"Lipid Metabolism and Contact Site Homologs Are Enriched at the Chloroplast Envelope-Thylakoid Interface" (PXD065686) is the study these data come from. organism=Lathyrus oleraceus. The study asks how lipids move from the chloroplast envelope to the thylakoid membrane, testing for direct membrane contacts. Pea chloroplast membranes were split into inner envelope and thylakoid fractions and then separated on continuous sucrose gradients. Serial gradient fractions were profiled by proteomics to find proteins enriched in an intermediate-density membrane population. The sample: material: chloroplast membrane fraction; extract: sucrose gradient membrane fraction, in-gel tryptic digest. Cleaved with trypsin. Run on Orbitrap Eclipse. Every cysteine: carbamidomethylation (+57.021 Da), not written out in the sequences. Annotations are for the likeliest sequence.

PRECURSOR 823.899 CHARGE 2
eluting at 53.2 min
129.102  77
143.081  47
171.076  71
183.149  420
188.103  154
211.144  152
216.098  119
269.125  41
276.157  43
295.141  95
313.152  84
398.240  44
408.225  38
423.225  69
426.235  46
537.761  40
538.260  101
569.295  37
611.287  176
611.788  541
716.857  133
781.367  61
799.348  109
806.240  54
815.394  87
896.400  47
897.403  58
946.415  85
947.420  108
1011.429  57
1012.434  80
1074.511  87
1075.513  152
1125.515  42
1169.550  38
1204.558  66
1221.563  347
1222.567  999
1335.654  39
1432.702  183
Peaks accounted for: 276.157 y2 +KE | 423.225 y3 +F | 781.367 y6 +KDD | 896.400 y7 +D | 1011.429 y8 +D | 1221.563 y10 +PI | 611.287 y10^2 | 216.098 b2 +NT | 313.152 b3 +P | 426.235 b4 +I | 295.141 b3-H2O | 408.225 b4-H2O | 188.103 a2 | 398.240 a4 | 815.394 parent-NH3^2 | 569.295 internal-PIDDK
Ranking: {"NTPIPIDDKDDFKE": "firm"}
Mods: none
Calculated monoisotopic mass: 1645.7835 Da
Explained intensity: 29%
Cleavages seen: 8 of 13
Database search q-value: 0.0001
Protein: Sodium/pyruvate cotransporter bass2 (KIW84_041444, A0A9D5ALA9)
Residues: 403-416